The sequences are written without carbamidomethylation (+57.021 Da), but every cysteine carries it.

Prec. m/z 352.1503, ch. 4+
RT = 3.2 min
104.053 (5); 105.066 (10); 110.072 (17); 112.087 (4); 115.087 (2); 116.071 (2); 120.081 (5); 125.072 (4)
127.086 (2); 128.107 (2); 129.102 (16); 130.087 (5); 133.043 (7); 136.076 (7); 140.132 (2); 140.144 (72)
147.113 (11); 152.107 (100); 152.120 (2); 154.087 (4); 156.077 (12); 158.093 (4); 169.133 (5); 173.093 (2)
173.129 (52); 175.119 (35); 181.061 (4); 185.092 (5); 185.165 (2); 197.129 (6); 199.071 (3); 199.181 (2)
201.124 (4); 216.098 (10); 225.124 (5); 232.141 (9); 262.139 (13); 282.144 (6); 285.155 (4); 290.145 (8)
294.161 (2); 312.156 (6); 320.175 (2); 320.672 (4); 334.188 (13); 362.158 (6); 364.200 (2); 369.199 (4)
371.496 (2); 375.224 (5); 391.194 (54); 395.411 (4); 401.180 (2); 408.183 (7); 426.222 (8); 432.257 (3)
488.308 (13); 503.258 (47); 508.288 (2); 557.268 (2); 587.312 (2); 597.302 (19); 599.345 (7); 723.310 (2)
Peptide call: DPCNK(+68.03)CHGHGR
Certainty: strong, 90%
Alternative assignments: none close
Mods: crotonylation on K5 | Molecular formula: C55H84N22O18S2 | Calculated mass: 1404.5775 Da | Precursor mass error: -3.9 ppm | Explained intensity: 16% | Protein: Chaperone protein DnaJ (dnaJ, Q8XA65) | Location: 195-205 | Neutral mass: 1404.572 Da | Stretches of unproven order: D1-K5
Peak identities:
175.119,y1
232.141,y2
369.199,y3
426.222,y4
282.144,y5^2
723.310,y6
362.158,y6^2
158.093,y1-NH3
185.092,a2
110.072,imm H
112.087,imm R-NH3
133.043,imm C(cam)

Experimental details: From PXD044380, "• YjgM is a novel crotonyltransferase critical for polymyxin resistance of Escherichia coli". The material is from Escherichia coli. Recorded for this sample: material: whole-cell protein; genotype: wild type; extract: crotonyl-lysine peptide enrichment. The sample was digested using trypsin. Fragmentation: HCD; instrument: Q Exactive.